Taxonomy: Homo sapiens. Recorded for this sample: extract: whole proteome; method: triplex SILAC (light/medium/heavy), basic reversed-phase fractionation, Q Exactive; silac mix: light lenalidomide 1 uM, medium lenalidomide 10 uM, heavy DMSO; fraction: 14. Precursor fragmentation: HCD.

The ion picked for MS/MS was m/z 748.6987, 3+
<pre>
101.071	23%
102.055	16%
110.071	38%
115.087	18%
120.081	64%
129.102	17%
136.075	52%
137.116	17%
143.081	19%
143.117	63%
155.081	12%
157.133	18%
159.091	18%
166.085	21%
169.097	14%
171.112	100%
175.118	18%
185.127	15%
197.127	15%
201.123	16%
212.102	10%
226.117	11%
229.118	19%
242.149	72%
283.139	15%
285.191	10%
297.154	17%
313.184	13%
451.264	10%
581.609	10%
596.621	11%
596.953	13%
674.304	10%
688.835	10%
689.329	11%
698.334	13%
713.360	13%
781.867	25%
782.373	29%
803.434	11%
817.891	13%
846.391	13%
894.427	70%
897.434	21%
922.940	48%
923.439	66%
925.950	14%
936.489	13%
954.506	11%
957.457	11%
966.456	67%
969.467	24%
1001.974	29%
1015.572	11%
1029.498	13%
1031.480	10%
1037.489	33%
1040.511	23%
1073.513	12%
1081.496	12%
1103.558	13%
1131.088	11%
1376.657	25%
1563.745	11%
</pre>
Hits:
  VAAASGPGAWGTDHYC[Carbamidomethyl]LELLR, probability 99%
Mods: carbamidomethylation on C16
Molecular formula: C99H150N28O30S
Mass error: -2.3 ppm
Explained intensity: 62%
Bonds covered: 10 of 20
Precursor neutral mass: 2243.074 Da
Matched peaks: {"E immonium": 102.06, "H immonium": 110.07, "int AA-CO": 115.09, "Y immonium": 136.08, "int AA": 143.08, "a2": 143.12, "int GP": 155.08, "W immonium": 159.09, "b2": 171.11, "y1": 175.12, "int GPG": 212.10, "int PGA": 226.12, "b3": 242.15, "int GPGA": 283.14, "a4": 285.19, "b4": 313.18, "y11²⁺": 688.84, "y12²⁺": 781.87, "y12²⁺ iso1": 782.37, "y6": 803.43, "y15²⁺": 894.43, "y16²⁺": 922.94, "y16²⁺ iso1": 923.44, "y17-H2O²⁺": 957.46, "y17²⁺": 966.46, "y18²⁺": 1001.97, "y19²⁺": 1037.49, "y8": 1103.56, "y11": 1376.66}